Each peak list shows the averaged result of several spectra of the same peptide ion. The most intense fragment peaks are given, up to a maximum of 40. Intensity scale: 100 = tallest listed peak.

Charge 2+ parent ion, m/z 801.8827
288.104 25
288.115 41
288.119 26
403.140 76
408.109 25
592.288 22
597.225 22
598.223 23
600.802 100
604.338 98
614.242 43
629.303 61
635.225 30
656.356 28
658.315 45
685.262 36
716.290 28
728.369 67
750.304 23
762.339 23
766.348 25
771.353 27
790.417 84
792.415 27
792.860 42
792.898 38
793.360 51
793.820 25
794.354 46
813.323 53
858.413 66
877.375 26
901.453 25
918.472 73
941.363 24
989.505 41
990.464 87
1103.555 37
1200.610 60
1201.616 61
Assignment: ATDDPNAQWNMLVK
Est. probability: 99%
PTMs: none
Elemental formula: C69H107N19O23S
Share of listed intensity explained: 57%
Order taken from the database: T2-D3, N10-K14
Peaks accounted for:
* 288.119 = b(3)
* 403.140 = b(4)
* 592.288 = y(10)-NH3^2
* 600.802 = y(10)^2
* 604.338 = y(5)
* 614.242 = b(6)
* 658.315 = y(11)^2
* 685.262 = b(7)
* 766.348 = y(13)^2
* 790.417 = y(6)
* 792.860 = precursor-H2O^2
* 793.360 = precursor-NH3^2
* 813.323 = b(8)
* 901.453 = y(7)-NH3
* 918.472 = y(7)
* 989.505 = y(8)
* 1103.555 = y(9)
* 1200.610 = y(10)
* 1201.616 = y(10) 13C

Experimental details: The specimen is from Zea mays. Fragmentation type: CID.